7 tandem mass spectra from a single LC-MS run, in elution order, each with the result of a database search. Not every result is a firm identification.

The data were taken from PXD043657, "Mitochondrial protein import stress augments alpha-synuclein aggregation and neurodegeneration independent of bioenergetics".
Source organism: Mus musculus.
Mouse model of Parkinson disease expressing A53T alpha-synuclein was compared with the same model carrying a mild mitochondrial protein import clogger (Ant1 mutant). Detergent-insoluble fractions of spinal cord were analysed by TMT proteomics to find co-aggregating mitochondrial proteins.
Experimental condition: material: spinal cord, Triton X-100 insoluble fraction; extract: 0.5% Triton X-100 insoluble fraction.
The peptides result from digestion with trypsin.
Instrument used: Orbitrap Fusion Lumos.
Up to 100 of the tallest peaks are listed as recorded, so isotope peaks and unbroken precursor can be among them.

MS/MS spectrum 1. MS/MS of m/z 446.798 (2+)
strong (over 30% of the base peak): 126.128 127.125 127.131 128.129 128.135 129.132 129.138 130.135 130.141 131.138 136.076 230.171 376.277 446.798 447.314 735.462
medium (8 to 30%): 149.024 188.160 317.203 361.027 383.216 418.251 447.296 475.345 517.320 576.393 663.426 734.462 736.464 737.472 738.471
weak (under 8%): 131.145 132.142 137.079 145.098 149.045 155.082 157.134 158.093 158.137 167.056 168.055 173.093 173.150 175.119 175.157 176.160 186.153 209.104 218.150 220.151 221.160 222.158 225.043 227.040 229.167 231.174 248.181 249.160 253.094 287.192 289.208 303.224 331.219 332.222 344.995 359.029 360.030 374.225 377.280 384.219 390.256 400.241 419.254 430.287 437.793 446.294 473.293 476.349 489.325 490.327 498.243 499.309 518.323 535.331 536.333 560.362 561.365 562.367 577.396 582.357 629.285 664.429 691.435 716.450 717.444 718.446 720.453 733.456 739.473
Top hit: no reliable match

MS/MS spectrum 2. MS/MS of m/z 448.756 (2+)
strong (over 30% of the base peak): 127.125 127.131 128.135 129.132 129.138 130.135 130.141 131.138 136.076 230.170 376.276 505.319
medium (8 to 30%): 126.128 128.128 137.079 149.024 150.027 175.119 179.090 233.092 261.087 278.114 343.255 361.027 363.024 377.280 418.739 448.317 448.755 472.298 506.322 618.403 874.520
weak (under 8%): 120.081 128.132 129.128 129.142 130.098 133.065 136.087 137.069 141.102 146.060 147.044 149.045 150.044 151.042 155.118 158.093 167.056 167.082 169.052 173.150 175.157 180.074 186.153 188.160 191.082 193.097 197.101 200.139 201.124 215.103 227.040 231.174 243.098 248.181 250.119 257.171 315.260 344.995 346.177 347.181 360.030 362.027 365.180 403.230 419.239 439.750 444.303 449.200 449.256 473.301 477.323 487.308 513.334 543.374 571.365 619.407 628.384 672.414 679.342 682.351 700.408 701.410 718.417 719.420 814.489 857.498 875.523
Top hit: unassigned

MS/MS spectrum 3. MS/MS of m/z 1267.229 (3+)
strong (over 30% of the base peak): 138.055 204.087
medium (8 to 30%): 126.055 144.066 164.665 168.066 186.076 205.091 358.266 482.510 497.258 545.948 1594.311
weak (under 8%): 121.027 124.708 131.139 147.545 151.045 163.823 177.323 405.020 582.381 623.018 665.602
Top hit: no reliable match

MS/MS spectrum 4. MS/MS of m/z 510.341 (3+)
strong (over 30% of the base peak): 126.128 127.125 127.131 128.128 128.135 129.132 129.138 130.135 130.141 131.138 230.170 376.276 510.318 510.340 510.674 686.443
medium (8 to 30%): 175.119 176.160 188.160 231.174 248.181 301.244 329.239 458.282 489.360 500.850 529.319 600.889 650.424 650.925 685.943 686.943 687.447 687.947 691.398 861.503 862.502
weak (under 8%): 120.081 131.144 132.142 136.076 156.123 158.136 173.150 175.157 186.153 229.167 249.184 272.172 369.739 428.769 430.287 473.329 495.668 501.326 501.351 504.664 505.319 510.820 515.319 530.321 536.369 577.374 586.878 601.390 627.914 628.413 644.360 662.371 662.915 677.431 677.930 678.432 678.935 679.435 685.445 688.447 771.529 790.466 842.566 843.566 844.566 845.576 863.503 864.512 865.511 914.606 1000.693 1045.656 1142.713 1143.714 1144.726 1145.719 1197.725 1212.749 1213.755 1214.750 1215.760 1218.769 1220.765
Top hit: [+229.1629]-EVAGK[+229.1629]IPK[+229.1629] - 45%
Fragment annotation: reporter 126.13, reporter 127.13, reporter 127.13, reporter 128.13, reporter 128.14, reporter 129.13, reporter 129.14, reporter 130.14, reporter 130.14, reporter 131.14, reporter 131.14, reporter isotope 132.14, intact tag 230.17, intact tag isotope 231.17, y1+ 376.28, a2+ 430.29, b2+ 458.28, y2+ 473.33, y5++ 500.85, a3+ 501.33, y5++ isotope 501.35, prec-NH3+++ 504.66, prec+++ 510.34, prec+++ isotope 510.67, b3+ 529.32, b3+ isotope 530.32, y6++ 536.37, b7++ 577.37, y5+ 1000.69

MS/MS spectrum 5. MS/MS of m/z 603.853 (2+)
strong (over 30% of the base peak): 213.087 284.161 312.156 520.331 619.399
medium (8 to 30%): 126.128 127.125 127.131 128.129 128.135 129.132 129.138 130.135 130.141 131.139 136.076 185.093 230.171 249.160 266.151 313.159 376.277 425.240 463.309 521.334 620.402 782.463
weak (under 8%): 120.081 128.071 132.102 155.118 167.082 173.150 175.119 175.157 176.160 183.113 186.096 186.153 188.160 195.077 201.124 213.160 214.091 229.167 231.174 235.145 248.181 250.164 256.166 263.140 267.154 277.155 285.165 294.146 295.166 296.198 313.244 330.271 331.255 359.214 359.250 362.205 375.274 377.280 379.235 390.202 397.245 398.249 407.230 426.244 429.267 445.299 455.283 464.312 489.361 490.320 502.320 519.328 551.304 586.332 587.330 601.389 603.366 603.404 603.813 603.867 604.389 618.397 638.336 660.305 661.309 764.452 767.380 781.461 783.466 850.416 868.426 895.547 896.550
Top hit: unassigned

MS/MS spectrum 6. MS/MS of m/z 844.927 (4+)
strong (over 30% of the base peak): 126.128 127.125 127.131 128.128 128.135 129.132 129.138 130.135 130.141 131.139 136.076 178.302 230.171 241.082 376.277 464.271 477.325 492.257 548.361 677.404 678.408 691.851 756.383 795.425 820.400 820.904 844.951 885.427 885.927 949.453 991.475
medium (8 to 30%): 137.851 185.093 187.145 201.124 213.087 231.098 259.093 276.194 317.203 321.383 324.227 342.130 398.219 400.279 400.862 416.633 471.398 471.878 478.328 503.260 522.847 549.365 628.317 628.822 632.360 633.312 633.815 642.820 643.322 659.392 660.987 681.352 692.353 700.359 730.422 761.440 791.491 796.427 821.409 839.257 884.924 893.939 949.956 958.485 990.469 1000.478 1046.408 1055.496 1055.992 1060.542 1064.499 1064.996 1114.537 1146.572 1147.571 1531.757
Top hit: no peptide assigned
Several fragments fit a peptide of similar m/z: [+229.1629]-SFPAYYTSHVQEEQTEVEETIEATK[+229.1629] (4+, m/z 844.42): y1+ 376.28, b2+ 464.27, y2+ 477.33, y3+ 548.36, b4+ 632.36, y4+ 677.40, b5+ 795.43, b6+ 958.49, b8+ 1146.57

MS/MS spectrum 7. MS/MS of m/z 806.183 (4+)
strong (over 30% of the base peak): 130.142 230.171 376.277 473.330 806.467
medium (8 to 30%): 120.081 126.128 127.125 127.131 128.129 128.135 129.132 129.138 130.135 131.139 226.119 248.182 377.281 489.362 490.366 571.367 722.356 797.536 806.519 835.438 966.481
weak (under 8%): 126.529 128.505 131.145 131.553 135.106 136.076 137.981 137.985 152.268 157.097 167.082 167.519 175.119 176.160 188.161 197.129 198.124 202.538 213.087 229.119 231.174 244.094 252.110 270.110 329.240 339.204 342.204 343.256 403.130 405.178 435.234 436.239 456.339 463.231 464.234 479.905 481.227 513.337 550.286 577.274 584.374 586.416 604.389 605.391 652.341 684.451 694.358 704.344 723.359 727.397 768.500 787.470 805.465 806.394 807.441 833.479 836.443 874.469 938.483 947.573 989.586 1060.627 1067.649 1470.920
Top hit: not identified